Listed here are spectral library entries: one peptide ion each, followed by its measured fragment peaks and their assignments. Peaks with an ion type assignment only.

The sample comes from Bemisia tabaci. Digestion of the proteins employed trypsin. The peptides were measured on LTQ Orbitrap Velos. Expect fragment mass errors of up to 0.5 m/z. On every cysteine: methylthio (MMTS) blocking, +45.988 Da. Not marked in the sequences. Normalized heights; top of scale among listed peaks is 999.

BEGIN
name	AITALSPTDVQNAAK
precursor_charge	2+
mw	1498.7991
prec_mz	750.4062
#Peak m/z  Intensity  ion
442.41  49  a5
452.35  45  b5-H2O
470.35  176  b5
471.38  18  b5 isotope
515.59  23  y10 2+
529.27  21  a6
531.20  48  y5
532.27  12  y5 isotope
539.28  127  b6-H2O
540.25  29  b6-H2O isotope
557.24  236  b6
558.25  31  b6 isotope
630.36  26  y6
658.44  209  y13 2+
741.50  392  precursor-H2O 2+
846.41  35  y8
847.45  10  y8 isotope
870.48  21  b9
925.41  28  y9-H2O
926.45  29  y9-NH3
943.37  999  y9
944.37  278  y9 isotope
969.44  44  b10
970.53  16  b10 isotope
1012.29  22  y10-H2O
1013.33  35  y10-NH3
1030.36  874  y10
1031.38  278  y10 isotope
1097.39  28  b11
1098.53  19  b11 isotope
1143.42  142  y11
1144.50  43  y11 isotope
1214.54  31  y12
1215.52  22  y12 isotope
1282.48  29  b13
1283.50  21  b13 isotope
1353.53  38  b14
END
Reliability: very strong, 99%

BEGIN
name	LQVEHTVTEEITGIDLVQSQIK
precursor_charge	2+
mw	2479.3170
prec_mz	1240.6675
#Peak m/z  Intensity  ion
603.32  229  y5
708.24  352  b6
709.36  101  b6 isotope
779.49  64  a7
807.36  334  b7
808.45  117  b7 isotope
815.46  504  y7
816.59  258  y7 isotope
908.48  147  b8
930.52  650  y8
931.47  262  y8 isotope
1005.89  223  y18 2+
1019.45  207  b9-H2O
1037.49  289  b9
1038.33  118  b9 isotope
1043.54  117  y9
1044.46  97  y9 isotope
1070.57  124  y19 2+
1100.46  740  y10
1101.58  274  y10 isotope
1120.30  304  y20 2+
1148.42  77  b10-H2O
1166.44  539  b10
1167.41  392  b10 isotope
1201.56  975  y11
1202.51  461  y11 isotope
1261.60  95  b11-H2O
1279.47  551  b11
1280.51  436  b11 isotope
1314.62  335  y12
1315.76  271  y12 isotope
1362.55  205  b12-H2O
1380.51  214  b12
1381.60  145  b12 isotope
1419.64  181  b13-H2O
1437.52  102  b13
1443.61  456  y13
1444.65  324  y13 isotope
1533.62  81  b14-NH3
1550.69  626  b14
1551.64  462  b14 isotope
1554.57  62  y14-H2O
1572.64  308  y14
1573.64  243  y14 isotope
1647.77  125  b15-H2O
1648.78  90  b15-H2O isotope
1665.65  537  b15
1666.66  236  b15 isotope
1673.69  999  y15
1674.67  602  y15 isotope
1772.77  379  y16
1773.74  385  y16 isotope
1778.70  152  b16
1860.90  97  b17-NH3
1873.80  318  y17
1874.79  358  y17 isotope
1877.74  237  b17
1878.75  234  b17 isotope
END
Reliability: very strong, 99%

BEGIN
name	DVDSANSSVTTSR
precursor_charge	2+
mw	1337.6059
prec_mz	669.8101
#Peak m/z  Intensity  ion
215.04  46  b2
262.16  59  y2
417.41  81  y8-H2O 2+ or b4
464.34  427  y4
465.42  54  y4 isotope
470.26  180  b5-H2O
488.19  140  b5
562.96  348  y11 2+
602.26  117  b6
650.30  255  y6
660.55  999  precursor-H2O 2+
689.22  73  b7
737.36  221  y7
738.41  42  y7 isotope
776.33  78  b8
833.37  112  y8-H2O
834.34  117  y8-NH3
851.38  510  y8
852.29  71  y8 isotope
857.27  155  b9-H2O
875.26  138  b9
922.39  120  y9
958.35  44  b10-H2O
976.25  51  b10
1009.32  156  y10
1124.37  131  y11
1125.40  41  y11 isotope
END
Reliability: very strong, 99%

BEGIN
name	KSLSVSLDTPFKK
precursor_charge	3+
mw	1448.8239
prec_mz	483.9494
#Peak m/z  Intensity  ion
466.37  108  b9 2+
468.41  93  y8 2+
478.14  84  precursor-H2O 3+
515.26  43  b5
519.29  194  y4
520.34  53  y4 isotope
561.49  118  y10 2+
602.31  93  b6
617.97  169  y11 2+
620.26  131  y5
621.36  31  y5 isotope
652.57  218  b12 2+ or y12-H2O 2+
661.50  999  y12 2+
715.42  33  b7
735.35  162  y6
736.41  56  y6 isotope
830.39  107  b8
848.51  30  y7
END
Reliability: very strong, 99%